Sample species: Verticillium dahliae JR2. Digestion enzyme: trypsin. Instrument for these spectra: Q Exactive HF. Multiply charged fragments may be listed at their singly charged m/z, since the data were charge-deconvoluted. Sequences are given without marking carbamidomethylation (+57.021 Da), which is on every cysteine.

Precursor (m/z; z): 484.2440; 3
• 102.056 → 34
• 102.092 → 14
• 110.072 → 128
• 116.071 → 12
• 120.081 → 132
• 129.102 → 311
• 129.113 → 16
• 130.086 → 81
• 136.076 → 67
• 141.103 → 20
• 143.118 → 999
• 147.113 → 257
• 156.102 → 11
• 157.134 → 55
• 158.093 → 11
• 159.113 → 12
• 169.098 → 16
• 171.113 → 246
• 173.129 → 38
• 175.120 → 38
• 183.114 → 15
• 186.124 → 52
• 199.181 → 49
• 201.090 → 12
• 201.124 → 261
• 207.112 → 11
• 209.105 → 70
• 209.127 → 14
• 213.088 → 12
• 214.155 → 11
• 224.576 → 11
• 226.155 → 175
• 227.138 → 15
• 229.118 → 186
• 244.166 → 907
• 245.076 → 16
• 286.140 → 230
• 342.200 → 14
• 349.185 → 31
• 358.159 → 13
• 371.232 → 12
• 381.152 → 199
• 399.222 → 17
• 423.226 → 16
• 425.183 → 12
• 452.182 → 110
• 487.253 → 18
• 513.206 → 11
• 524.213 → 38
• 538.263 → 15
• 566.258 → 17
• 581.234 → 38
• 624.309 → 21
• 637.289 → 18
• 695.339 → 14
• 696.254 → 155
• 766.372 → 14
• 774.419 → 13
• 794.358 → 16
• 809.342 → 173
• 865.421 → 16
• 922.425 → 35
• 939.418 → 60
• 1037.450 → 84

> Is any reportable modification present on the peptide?
No reportable modification.

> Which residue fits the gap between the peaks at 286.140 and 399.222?
For a gap of 113.082, the match is leucine or isoleucine (L/I), with residue mass 113.084.

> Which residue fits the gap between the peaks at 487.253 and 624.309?
Gap of 137.056 observed, consistent with residue mass 137.059 for histidine (H).

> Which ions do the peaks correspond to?
102.056 [E immonium]; 110.072 [H immonium]; 129.102 [y1-H2O]; 130.086 [y1-NH3]; 143.118 [a2]; 147.113 [y1]; 171.113 [b2]; 201.124 [int LD-CO]; 209.105 [int AH]; 213.088 [int DP]; 226.155 [y2-H2O]; 227.138 [y2-NH3]; 229.118 [int LD]; 244.166 [y2]; 245.076 [int DE]; 286.140 [b3]; 342.200 [int LDL]; 358.159 [int IDE]; 371.232 [a4]; 381.152 [int HAGD]; 399.222 [b4]; 487.253 [y5]; 624.309 [y6]; 939.418 [y9]

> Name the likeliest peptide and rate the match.
GLDLIDEAHAGDPK, very strong